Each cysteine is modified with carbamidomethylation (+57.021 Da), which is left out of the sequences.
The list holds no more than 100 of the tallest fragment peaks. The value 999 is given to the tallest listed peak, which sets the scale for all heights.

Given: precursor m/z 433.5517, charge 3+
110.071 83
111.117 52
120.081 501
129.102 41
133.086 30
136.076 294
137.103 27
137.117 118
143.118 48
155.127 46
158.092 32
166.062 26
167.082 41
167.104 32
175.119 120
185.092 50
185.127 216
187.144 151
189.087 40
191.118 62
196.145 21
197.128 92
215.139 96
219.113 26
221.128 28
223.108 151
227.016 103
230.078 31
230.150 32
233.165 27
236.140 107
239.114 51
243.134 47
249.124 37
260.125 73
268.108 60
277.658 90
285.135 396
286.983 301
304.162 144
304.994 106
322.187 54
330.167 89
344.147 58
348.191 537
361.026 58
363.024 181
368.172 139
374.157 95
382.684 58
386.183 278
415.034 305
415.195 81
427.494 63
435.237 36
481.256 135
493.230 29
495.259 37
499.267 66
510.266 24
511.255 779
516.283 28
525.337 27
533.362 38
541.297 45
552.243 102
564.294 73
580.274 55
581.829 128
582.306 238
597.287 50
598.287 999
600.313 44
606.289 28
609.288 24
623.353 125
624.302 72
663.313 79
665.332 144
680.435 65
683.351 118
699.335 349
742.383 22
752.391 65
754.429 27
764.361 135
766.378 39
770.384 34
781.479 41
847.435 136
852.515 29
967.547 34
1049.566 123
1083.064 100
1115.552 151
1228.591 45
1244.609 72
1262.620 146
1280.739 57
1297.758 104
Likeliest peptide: FHTITTSYYR[+10.0083]
Posterior probability: 99%
Protein match: Ras-related protein Rab-10 (RAB10, P61026)
Taxon: Homo sapiens
Neutral mass: 1297.633 Da
Peak labels:
110.07 → immonium H
120.08 → immonium F
136.08 → immonium Y
185.13 → y(1)
187.14 → internal-TI-CO
189.09 → internal-TS
197.13 → internal-TI-H2O
215.14 → internal-TI
239.11 → internal-HT
285.14 → b(2)
348.19 → y(2)
368.17 → b(3)-H2O
386.18 → b(3)
481.26 → b(4)-H2O
499.27 → b(4)
511.26 → y(3)
580.27 → y(4)-H2O
582.31 → b(5)-H2O
598.29 → y(4)
600.31 → b(5)
683.35 → b(6)-H2O
699.34 → y(5)
770.38 → b(7)-H2O

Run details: This sample is of Homo sapiens origin. Sample details: strain: Jurkat T cells with heavy-labelled Raji B cells; material: PD-1-OST affinity-purified complexes from cell lysate; extract: Strep-Tactin affinity purification. enzyme=trypsin. For these measurements the instrument was Orbitrap Fusion Lumos. Where isotope peaks gave a fragment's charge, it was converted to its singly charged m/z.